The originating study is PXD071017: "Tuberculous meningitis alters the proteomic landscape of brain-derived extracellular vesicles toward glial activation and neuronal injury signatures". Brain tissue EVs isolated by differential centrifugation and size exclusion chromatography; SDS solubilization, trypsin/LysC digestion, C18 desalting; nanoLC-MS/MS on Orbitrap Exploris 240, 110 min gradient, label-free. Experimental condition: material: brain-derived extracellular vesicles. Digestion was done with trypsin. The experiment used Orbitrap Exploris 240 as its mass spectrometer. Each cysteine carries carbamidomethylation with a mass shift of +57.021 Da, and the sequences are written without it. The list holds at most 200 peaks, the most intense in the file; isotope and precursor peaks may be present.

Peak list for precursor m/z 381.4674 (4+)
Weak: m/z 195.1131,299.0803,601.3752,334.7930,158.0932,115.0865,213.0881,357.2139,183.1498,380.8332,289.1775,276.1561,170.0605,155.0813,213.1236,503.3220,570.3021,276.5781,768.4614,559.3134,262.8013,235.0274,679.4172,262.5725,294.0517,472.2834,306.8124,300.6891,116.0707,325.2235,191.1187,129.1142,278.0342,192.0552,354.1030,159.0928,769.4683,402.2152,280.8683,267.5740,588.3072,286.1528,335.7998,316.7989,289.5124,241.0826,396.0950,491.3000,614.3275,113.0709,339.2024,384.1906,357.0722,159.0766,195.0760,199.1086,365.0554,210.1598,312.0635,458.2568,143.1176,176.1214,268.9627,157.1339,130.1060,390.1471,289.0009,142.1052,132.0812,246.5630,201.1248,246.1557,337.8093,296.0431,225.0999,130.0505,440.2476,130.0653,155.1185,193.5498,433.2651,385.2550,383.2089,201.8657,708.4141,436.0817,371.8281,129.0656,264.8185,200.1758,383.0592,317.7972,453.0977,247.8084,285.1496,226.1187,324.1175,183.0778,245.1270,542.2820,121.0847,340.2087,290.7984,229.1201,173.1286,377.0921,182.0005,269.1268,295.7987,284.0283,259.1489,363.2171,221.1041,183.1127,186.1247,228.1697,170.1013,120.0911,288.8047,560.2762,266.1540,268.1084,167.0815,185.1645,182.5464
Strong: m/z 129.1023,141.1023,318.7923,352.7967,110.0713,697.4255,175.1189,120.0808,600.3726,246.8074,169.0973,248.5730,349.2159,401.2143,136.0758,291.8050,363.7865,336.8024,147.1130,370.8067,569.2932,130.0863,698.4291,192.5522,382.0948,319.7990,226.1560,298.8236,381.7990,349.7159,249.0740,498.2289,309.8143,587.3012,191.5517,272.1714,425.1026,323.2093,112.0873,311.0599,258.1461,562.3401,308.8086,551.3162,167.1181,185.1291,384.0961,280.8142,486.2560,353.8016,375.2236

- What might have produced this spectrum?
  * KVEETAPAPPKVEK 99%

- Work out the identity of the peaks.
  129.10 -> y1-H2O | 130.09 -> y1-NH3 | 147.11 -> y1 | 200.18 -> a2 | 210.16 -> b2-H2O | 228.17 -> b2 | 258.15 -> y2-H2O | 259.15 -> y2-H2O iso1 | 276.16 -> y2 | 285.15 -> b5-H2O++ | 289.18 -> y8+++ | 289.51 -> y8+++ iso1 | 300.69 -> y5++ | 339.20 -> b3-H2O | 349.22 -> y6++ | 349.72 -> y6++ iso1 | 357.21 -> b3 | 375.22 -> y3 | 433.27 -> y8++ | 486.26 -> b4 | 503.32 -> y4 | 559.31 -> a5 | 569.29 -> b5-H2O | 570.30 -> b5-H2O iso1 | 587.30 -> b5 | 588.31 -> b5 iso1 | 600.37 -> y5 | 601.38 -> y5 iso1 | 679.42 -> y6-H2O | 697.43 -> y6 | 698.43 -> y6 iso1 | 768.46 -> y7 | 769.47 -> y7 iso1